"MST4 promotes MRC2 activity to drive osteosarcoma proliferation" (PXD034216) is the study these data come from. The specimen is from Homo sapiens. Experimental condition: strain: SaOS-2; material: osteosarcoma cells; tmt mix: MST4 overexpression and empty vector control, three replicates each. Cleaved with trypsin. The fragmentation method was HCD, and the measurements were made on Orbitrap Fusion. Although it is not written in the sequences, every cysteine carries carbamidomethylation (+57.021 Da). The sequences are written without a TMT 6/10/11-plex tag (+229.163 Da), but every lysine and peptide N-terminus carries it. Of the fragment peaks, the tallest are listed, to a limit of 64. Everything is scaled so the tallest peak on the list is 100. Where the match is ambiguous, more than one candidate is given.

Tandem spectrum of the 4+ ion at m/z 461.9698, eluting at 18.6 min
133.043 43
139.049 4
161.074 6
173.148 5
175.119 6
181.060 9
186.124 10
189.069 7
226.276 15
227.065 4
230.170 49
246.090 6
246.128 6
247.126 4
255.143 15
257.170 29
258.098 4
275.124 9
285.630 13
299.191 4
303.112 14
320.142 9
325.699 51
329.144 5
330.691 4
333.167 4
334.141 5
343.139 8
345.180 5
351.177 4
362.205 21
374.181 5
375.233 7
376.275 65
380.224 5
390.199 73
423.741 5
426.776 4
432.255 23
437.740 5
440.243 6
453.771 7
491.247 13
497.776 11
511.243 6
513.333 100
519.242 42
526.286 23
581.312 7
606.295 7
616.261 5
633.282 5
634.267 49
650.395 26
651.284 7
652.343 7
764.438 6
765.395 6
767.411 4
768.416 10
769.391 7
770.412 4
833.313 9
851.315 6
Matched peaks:
ion	m/z
imm(C(cam))	133.043
int GM-CO	161.074
int GM	189.069
whole tag	230.170
int MN	246.090
y2++	257.170
int HH	275.124
int GMN	303.112
y3++	325.699
int NVH	351.177
a1	362.205
y4++	375.233
y1	376.275
b1	390.199
y5-NH3++	423.741
y5++	432.255
a2	491.247
y6++	497.776
y2	513.333
b2	519.242
y7++	526.286
y8++	606.295
b3-H2O	616.261
b3	634.267
y3	650.395
b5-H2O	833.313
b5	851.315
Sequence: CEDCGMNVHHK
Probability: 99%
Precursor error: -1.8 ppm
Intensity explained: 75%
Bond coverage: 10 of 10
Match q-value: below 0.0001
Taxon: Homo sapiens
Neutral mass: 1843.850 Da